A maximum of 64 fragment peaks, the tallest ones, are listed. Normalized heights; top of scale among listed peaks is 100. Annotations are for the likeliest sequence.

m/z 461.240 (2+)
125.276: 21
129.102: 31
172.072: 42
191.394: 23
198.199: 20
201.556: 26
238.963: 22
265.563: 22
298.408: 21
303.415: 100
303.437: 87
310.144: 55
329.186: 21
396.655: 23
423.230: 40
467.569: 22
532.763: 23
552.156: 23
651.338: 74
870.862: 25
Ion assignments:
129.102	y1-H2O
172.072	b2
310.144	y2
423.230	y3
651.338	y5
Peptide matches:
#1 NGVDLLM(diox)K - 0.85
#2 another sequence or form - 0.15
Modifications: dioxidation on M7
Molecular formula: C38H68N10O14S
Calculated monoisotopic mass: 920.4637 Da
Intensity explained: 34%
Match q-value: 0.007
Residues whose order the peaks leave open: N1-G2, D4-L5, M7-K8

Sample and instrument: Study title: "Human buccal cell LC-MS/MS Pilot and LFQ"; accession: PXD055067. This one is from Homo sapiens. Sample conditions: material: buccal epithelial cells; clinical group: healthy control. The proteins were cleaved with trypsin. Spectra from Q Exactive HF-X, fragmentation method HCD.